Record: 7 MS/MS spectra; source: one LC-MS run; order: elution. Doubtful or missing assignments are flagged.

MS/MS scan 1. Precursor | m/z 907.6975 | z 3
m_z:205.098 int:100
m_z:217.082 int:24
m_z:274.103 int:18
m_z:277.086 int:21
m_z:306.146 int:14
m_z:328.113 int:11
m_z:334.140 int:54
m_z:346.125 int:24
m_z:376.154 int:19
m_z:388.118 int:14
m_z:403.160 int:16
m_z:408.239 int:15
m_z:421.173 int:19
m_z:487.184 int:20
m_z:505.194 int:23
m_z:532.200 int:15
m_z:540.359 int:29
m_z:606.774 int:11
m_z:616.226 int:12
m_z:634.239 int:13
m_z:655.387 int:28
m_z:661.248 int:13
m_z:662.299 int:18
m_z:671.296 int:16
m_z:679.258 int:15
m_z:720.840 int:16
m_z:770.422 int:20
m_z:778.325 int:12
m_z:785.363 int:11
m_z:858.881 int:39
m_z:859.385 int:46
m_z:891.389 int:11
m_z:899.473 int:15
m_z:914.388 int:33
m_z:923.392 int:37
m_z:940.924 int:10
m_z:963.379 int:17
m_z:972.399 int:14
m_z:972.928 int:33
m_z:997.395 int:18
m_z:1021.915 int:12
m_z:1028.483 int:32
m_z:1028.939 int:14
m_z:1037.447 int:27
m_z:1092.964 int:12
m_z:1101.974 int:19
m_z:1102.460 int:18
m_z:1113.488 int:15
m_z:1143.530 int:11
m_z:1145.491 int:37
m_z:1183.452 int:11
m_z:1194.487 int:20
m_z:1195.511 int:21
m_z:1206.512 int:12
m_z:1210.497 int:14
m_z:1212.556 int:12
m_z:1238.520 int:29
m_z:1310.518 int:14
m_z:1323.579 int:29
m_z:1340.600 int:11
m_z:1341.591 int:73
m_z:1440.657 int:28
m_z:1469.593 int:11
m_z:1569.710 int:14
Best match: FGESEEVEM(+15.99)EVES(+79.97)DEEDDK(+4.03)QEK(+4.03)
Estimated probability: 0.99
Monoisotopic mass: 2720.0659 Da
Explained intensity: 73%
Stretches of unproven order: F1-G2, E8-E10, V11-E12, D14-E16, Q20-K22
Peaks accounted for:
- 205.098: b2
- 217.082: internal ES
- 274.103: internal GES
- 277.086: internal EM(+15.99)
- 306.146: a3
- 328.113: internal ESE-H2O
- 334.140: b3
- 346.125: internal ESE
- 376.154: internal VEM(+15.99)
- 403.160: b4-H2O
- 408.239: y3
- 421.173: b4
- 505.194: internal EVEM(+15.99)
- 532.200: b5-H2O
- 540.359: y4
- 606.774: y10-H3PO4^2+
- 655.387: y5
- 661.248: b6-H2O
- 671.296: y11-H3PO4^2+
- 679.258: b6
- 720.840: y12-H3PO4^2+
- 770.422: y6
- 778.325: b7
- 785.363: y13-H3PO4^2+
- 858.881: y14-H3PO4^2+
- 859.385: y14-H3PO4^2+ iso1
- 923.392: y15-H3PO4^2+
- 963.379: y15-H2O^2+
- 972.928: y16-H3PO4^2+
- 1021.915: y16^2+
- 1037.447: y17-H3PO4^2+
- 1101.974: y18-H3PO4^2+
- 1143.530: y9
- 1145.491: y19-H3PO4^2+
- 1183.452: b10
- 1194.487: y19^2+
- 1212.556: y10-H3PO4
- 1238.520: y21-H3PO4^2+
- 1310.518: y10
- 1341.591: y11-H3PO4
- 1440.657: y12-H3PO4
- 1569.710: y13-H3PO4

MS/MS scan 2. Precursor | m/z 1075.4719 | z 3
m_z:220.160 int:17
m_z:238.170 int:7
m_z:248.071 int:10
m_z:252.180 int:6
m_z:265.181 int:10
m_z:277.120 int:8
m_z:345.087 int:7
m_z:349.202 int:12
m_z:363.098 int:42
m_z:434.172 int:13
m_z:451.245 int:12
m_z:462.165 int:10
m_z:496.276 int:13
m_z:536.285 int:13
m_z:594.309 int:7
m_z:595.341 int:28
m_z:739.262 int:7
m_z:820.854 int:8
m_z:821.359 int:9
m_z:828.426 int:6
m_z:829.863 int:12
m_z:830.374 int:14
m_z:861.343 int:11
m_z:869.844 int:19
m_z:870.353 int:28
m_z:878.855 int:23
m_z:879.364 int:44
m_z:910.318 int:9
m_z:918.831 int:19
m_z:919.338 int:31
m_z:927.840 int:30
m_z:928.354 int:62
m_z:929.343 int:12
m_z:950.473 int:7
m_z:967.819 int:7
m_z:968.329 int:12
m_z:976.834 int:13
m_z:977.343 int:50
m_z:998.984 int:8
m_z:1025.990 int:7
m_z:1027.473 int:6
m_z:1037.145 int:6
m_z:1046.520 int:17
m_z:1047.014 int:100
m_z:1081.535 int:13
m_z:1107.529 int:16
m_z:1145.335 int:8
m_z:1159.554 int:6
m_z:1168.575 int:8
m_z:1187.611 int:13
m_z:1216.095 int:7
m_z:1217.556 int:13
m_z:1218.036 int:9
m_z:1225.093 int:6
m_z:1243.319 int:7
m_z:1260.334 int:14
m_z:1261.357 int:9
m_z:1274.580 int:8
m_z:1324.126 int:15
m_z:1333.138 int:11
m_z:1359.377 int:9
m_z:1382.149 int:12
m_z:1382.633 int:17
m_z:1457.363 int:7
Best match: C(+57.02)SDVSELSSS(+79.97)PPGPYHQEPYVC(+57.02)K(+4.03)PEER(+6.02)
Estimated probability: 0.85
Other candidates: another sequence or form (0.15)
Monoisotopic mass: 3223.3873 Da
Explained intensity: 28%
Stretches of unproven order: C1-S2, S5-L7, S8-S10, P11-E18, P19-V21, C22-K23, P24-R27
Peaks accounted for:
- 248.071: b2
- 345.087: b3-H2O
- 363.098: b3
- 434.172: a4
- 462.165: b4
- 536.285: y4
- 594.309: y9^2+
- 828.426: y6
- 1047.014: y17^2+
- 1081.535: y18-H3PO4^2+
- 1168.575: y20-H3PO4^2+
- 1187.611: y9
- 1217.556: y20^2+
- 1225.093: y21-H3PO4^2+
- 1333.138: y23-H3PO4^2+
- 1382.149: y23^2+

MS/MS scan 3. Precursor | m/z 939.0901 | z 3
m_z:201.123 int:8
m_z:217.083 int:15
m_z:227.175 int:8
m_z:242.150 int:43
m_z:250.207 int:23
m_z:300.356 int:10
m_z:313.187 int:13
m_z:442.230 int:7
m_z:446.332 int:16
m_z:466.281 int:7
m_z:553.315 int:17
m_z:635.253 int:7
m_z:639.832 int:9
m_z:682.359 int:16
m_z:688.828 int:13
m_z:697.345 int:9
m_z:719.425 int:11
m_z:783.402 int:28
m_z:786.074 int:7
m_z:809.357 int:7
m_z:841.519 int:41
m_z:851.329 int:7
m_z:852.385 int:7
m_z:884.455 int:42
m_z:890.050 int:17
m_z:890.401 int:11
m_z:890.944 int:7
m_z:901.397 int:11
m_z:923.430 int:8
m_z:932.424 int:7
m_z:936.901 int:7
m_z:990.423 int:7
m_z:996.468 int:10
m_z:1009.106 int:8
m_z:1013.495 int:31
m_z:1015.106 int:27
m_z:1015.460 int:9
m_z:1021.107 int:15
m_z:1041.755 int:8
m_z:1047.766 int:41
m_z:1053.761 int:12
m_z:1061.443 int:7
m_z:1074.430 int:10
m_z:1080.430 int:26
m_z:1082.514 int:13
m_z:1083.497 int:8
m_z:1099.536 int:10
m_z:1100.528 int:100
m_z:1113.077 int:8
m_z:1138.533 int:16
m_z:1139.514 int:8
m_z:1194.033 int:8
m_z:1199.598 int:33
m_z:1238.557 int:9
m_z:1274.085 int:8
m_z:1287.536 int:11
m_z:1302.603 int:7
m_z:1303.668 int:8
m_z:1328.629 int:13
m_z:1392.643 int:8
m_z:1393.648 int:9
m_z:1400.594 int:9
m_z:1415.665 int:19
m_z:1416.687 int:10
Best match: GLAAEDS(+79.97)GGDSK(+4.03)DLSEVSETTESTDVK(+4.03)
Estimated probability: 0.55
Other candidates: GLAAEDSGGDS(+79.97)K(+4.03)DLSEVSETTESTDVK(+4.03) (0.45)
Same sequence; the site is what is uncertain.
Peaks accounted for under the best match:
- 201.123: internal LS
- 217.083: internal SE
- 242.150: b3
- 250.207: y2
- 313.187: b4
- 442.230: b5
- 466.281: y4
- 553.315: y5
- 635.253: b13-H2O^2+
- 682.359: y6
- 783.402: y7
- 884.455: y8
- 996.468: y9-NH3
- 1013.495: y9
- 1082.514: y10-H2O
- 1083.497: y10-NH3
- 1100.528: y10
- 1138.533: y22-H3PO4^2+
- 1199.598: y11
- 1238.557: y24-H3PO4^2+
- 1274.085: y25-H3PO4^2+
- 1302.603: b14-H3PO4
- 1328.629: y12
- 1400.594: b14
- 1415.665: y13

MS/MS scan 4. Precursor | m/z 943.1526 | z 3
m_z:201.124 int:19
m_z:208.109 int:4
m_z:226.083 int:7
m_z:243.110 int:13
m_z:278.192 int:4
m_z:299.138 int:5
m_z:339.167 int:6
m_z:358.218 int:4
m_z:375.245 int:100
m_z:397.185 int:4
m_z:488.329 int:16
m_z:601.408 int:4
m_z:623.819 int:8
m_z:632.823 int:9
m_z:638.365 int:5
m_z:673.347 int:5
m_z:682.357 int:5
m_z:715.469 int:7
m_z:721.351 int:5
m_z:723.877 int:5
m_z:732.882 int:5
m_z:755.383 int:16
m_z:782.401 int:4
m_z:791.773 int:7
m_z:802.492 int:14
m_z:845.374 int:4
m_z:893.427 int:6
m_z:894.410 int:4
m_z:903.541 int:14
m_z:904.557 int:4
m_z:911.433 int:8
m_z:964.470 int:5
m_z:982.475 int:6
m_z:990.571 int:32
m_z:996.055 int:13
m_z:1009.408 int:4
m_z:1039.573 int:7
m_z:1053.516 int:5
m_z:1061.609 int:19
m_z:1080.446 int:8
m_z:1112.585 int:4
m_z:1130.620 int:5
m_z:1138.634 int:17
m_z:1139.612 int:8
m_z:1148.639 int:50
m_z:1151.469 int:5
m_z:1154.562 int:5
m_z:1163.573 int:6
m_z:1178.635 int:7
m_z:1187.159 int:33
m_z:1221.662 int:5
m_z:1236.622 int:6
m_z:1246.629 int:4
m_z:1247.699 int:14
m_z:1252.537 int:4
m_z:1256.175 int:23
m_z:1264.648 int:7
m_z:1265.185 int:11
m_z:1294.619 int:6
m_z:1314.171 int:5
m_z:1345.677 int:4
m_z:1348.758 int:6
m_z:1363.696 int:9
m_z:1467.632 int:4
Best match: TVSS(+79.97)PPTSPR(+6.02)PGSAATVSASTSNIIPPR(+6.02)
Estimated probability: 0.95
Other candidates: TVS(+79.97)SPPTSPR(+6.02)PGSAATVSASTSNIIPPR(+6.02) (0.05)
Same sequence; the site is what is uncertain.
Monoisotopic mass: 2826.4316 Da
Explained intensity: 62%
Stretches of unproven order: S3-S4, P6-T7, P9-A15, P27-R28
Peaks accounted for under the best match:
- 201.124: b2
- 278.192: y2
- 358.218: y3-NH3
- 375.245: y3
- 488.329: y4
- 601.408: y5
- 715.469: y6
- 802.492: y7
- 903.541: y8
- 990.571: y9
- 996.055: y20^2+
- 1039.573: y21^2+
- 1061.609: y10
- 1130.620: y11-H2O
- 1138.634: y23^2+
- 1148.639: y11
- 1178.635: y24-NH3^2+
- 1187.159: y24^2+
- 1221.662: y25-H3PO4^2+
- 1247.699: y12
- 1265.185: y26-H3PO4^2+
- 1314.171: y26^2+
- 1348.758: y13
- 1363.696: y27^2+

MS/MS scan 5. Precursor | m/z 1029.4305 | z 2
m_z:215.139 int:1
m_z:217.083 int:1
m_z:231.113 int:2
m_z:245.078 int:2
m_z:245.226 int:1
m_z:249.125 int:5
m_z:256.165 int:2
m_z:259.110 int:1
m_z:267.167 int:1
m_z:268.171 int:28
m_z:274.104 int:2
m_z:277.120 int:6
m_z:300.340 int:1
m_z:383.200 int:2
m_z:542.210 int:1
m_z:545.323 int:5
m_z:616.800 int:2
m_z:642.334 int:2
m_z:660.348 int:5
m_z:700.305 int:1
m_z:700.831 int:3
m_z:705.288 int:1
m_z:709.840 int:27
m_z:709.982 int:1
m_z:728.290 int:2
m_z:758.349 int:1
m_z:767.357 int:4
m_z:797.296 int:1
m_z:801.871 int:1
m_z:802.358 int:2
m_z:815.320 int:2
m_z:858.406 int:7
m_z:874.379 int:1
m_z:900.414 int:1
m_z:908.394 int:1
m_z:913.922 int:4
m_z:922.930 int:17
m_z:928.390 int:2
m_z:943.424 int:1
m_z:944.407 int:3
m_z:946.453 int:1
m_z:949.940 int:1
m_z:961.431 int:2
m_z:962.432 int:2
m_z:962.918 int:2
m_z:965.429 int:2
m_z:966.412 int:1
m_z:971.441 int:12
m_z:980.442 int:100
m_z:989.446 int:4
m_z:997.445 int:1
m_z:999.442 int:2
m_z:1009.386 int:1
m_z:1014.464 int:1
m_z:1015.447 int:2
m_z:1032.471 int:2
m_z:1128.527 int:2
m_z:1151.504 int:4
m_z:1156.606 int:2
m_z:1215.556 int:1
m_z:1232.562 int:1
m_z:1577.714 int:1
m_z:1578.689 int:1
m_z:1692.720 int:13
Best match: DELS(+79.97)DWSLAGEDDR(+6.02)DSR(+6.02)
Estimated probability: 0.99
Monoisotopic mass: 2056.8414 Da
Explained intensity: 77%
Stretches of unproven order: D1-E2, L3-S4, S7-L8, G10-D12, S16-R17
Peaks accounted for:
- 217.083: a2
- 245.078: b2
- 268.171: y2
- 383.200: y3
- 542.210: b5-H3PO4
- 545.323: y4
- 616.800: y11^2+
- 642.334: y5-H2O
- 660.348: y5
- 700.831: y12-H2O^2+
- 709.840: y12^2+
- 728.290: b6-H3PO4
- 758.349: y6-NH3
- 767.357: y13^2+
- 801.871: y14-H3PO4^2+
- 815.320: b7-H3PO4
- 858.406: y15-H3PO4^2+
- 922.930: y16-H3PO4^2+
- 943.424: y8-H2O
- 944.407: y8-NH3
- 961.431: y8
- 962.432: y8 iso1
- 962.918: y16-H2O^2+
- 980.442: precursor-H3PO4^2+
- 999.442: b9-H3PO4
- 1014.464: y9-H2O
- 1015.447: y9-NH3
- 1032.471: y9
- 1128.527: y10-NH3
- 1215.556: y11-NH3
- 1692.720: b15-H3PO4

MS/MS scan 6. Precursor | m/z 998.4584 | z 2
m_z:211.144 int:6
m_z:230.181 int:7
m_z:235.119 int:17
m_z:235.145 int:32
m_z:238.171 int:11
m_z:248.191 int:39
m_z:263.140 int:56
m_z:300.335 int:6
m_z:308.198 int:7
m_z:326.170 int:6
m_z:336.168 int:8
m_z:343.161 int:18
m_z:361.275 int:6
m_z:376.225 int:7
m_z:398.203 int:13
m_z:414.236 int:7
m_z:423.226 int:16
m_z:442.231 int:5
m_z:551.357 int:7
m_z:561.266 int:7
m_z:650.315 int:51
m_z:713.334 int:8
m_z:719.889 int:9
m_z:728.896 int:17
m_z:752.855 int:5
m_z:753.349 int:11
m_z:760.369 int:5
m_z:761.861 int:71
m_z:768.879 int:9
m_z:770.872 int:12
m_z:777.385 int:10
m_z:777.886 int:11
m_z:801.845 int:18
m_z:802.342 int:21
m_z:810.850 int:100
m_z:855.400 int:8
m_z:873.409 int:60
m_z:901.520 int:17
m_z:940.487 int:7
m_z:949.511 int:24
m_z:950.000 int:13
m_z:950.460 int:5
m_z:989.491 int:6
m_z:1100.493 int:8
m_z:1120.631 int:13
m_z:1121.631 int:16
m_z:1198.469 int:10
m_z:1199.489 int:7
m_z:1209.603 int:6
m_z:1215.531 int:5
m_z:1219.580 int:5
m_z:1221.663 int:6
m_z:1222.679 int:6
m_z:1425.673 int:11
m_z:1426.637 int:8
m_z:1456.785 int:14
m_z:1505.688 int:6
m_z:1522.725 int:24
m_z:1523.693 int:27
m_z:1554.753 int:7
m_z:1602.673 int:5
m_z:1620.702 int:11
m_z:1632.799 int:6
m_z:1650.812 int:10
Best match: VYLPPLDS(+79.97)GTPNTYC(+57.02)SK(+4.03)
Estimated probability: 0.60
Other candidates: VYLPPLDSGT(+79.97)PNTYC(+57.02)SK(+4.03) (0.40)
Same sequence; the site is what is uncertain.
Peaks accounted for under the best match:
- 211.144: internal LP
- 235.145: a2
- 238.171: y2
- 263.140: b2
- 308.198: internal LPP
- 326.170: internal PLD
- 376.225: b3
- 398.203: y3
- 423.226: internal PPLD
- 561.266: y4
- 713.334: y13-H3PO4^2+
- 761.861: y14-H3PO4^2+
- 801.845: y14-H2O^2+
- 802.342: y14-NH3^2+
- 810.850: y14^2+
- 855.400: y7-H2O
- 873.409: y7
- 1100.493: y10-H3PO4
- 1198.469: y10
- 1215.531: y11-H3PO4
- 1425.673: y13-H3PO4
- 1522.725: y14-H3PO4
- 1602.673: y14-H2O
- 1620.702: y14

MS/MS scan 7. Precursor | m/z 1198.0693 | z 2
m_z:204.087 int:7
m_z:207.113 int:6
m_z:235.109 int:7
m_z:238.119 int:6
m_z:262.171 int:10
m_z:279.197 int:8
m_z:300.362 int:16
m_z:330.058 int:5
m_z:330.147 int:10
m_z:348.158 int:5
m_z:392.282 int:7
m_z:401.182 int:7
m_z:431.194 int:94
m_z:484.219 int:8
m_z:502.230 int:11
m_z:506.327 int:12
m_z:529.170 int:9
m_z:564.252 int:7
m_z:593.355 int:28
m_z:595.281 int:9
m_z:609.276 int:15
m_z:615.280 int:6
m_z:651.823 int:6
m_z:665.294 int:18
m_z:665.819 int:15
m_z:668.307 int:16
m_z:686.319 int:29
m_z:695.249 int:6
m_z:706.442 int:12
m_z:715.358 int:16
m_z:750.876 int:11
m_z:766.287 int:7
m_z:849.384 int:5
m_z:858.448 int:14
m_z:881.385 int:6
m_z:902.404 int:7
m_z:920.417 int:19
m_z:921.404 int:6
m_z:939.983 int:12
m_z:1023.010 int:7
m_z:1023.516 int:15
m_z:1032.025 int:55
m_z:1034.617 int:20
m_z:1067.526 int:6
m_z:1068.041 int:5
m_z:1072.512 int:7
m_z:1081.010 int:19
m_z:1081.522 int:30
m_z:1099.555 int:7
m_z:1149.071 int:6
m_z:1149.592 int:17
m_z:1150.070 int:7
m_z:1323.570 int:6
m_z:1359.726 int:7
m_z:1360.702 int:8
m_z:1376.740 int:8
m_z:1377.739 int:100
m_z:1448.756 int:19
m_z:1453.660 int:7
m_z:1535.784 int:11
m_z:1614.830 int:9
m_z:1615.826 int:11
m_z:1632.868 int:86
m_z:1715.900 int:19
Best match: YAPSYT(+79.97)PSAPMDTNLLSNIQK(+4.03)
Estimated probability: 0.95
Monoisotopic mass: 2394.1116 Da
Explained intensity: 57%
Stretches of unproven order: Y1-A2, P3-T6, P7-S8, P10-D12, T13-L15, Q20-K21
Peaks accounted for:
- 207.113: a2
- 235.109: b2
- 262.171: y2-NH3
- 279.197: y2
- 330.147: internal PSY-H2O
- 348.158: internal PSY
- 392.282: y3
- 401.182: b4-H2O
- 506.327: y4
- 529.170: internal PSYT(+79.97)
- 564.252: b5-H2O
- 593.355: y5
- 665.294: b6-H3PO4
- 706.442: y6
- 849.384: b8-H3PO4
- 858.448: y16-H3PO4^2+
- 920.417: b9-H3PO4
- 939.983: y17-H3PO4^2+
- 1032.025: y19-H3PO4^2+
- 1034.617: y9
- 1072.512: y19-NH3^2+
- 1081.010: y19^2+
- 1149.071: precursor-H3PO4^2+
- 1359.726: y12-H2O
- 1360.702: y12-NH3
- 1377.739: y12
- 1448.756: y13
- 1614.830: y15-H2O
- 1615.826: y15-NH3
- 1632.868: y15
- 1715.900: y16-H3PO4

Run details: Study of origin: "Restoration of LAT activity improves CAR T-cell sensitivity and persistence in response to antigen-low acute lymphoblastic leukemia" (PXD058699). organism=Homo sapiens. Recorded for this sample: strain: Jurkat (CD22BBz CAR clone) co-incubated with NALM6; material: cells; time: 15 min co-incubation; extract: phosphopeptides (TiO2 and Fe-NTA enrichment); fraction: high pH fraction 6. Enzyme used for proteolysis: trypsin. Data were collected with HCD fragmentation on Q Exactive HF-X.